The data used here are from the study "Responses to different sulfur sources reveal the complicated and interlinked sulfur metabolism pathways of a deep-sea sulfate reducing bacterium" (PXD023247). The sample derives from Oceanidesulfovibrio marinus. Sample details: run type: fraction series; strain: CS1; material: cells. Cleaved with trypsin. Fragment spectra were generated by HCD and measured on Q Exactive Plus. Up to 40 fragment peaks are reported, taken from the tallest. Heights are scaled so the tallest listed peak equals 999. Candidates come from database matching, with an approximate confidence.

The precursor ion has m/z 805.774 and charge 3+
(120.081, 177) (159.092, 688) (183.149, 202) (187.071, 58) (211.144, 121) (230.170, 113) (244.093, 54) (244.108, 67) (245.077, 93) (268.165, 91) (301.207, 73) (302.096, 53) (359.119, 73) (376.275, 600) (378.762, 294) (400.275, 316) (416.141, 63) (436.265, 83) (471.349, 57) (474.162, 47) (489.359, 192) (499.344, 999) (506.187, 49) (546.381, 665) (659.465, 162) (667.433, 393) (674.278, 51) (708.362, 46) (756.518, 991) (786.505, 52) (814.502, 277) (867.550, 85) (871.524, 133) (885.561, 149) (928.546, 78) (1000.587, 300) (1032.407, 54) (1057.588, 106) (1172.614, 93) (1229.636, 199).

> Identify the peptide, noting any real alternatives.
[TMT6plex]-AVVPAFGGEDGWDEPLGLK[TMT6plex], 99%

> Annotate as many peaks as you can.
499.344 -> b3 | 756.518 -> y5 | 159.092 -> immonium W | 546.381 -> y3 | 376.275 -> y1 | 667.433 -> b5 | 400.275 -> b2 | 1000.587 -> y7 | 378.762 -> y5^2+ | 814.502 -> b6 | 183.149 -> int PL-CO | 1229.636 -> b11 | 489.359 -> y2 | 120.081 -> immonium F | 659.465 -> y4 | 885.561 -> y6 | 871.524 -> b7 | 211.144 -> int PL | 230.170 -> whole tag | 1057.588 -> b9 | 245.077 -> int ED | 1172.614 -> b10 | 268.165 -> int VPA | 867.550 -> y6-H2O | 928.546 -> b8 | 301.207 -> b1 | 359.119 -> int GGED | 244.108 -> int GW | 187.071 -> int GE | 471.349 -> a3 | 244.093 -> int GGE | 302.096 -> int GED | 786.505 -> a6 | 474.162 -> int DGWD

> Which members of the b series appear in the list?
b1, b2, b3, b5, b6, b7, b8, b9, b10 and b11.

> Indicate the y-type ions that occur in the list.
y1, y2, y3, y4, y5, y6 and y7.

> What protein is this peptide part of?
DUF4198 domain-containing protein (DQK91_11590, A0A6P1ZI31), residues 126 to 144.

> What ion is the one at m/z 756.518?
The peak at m/z 756.518 is y5: the last 5 residues (PLGLK), charge 1+.